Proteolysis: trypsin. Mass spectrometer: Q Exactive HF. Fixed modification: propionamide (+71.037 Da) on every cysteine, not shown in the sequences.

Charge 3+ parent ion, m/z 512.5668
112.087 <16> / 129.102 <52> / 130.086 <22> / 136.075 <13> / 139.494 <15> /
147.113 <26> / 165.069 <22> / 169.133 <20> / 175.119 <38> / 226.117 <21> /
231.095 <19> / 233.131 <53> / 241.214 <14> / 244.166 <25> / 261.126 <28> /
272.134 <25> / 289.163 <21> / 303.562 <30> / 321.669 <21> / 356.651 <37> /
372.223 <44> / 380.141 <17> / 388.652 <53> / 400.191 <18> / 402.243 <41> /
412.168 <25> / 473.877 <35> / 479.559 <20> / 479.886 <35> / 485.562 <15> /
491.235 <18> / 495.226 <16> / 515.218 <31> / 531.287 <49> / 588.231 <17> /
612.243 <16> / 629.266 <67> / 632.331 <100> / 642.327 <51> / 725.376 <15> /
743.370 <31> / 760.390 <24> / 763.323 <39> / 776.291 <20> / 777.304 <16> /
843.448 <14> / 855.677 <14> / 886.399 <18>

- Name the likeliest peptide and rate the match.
    RDQDNM[Oxidation]QTELNR (confident)

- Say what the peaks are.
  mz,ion
112.087,R-NH3 immonium
175.119,y1
272.134,b2
289.163,y2
380.141,b6-NH3++
388.652,b6++
400.191,b3
402.243,y3
491.235,p-CH4SO+++
515.218,b4
531.287,y4
612.243,b5-NH3
629.266,b5
632.331,y5
743.370,y6-NH3
760.390,y6
776.291,b6

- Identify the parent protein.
  Kinesin-like protein (KIF5B, A0A3Q1MXL6), residues 492 to 503.

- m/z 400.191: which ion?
  The annotation at m/z 400.191 is b3, which stands for the first 3 residues (RDQ), charge 1+.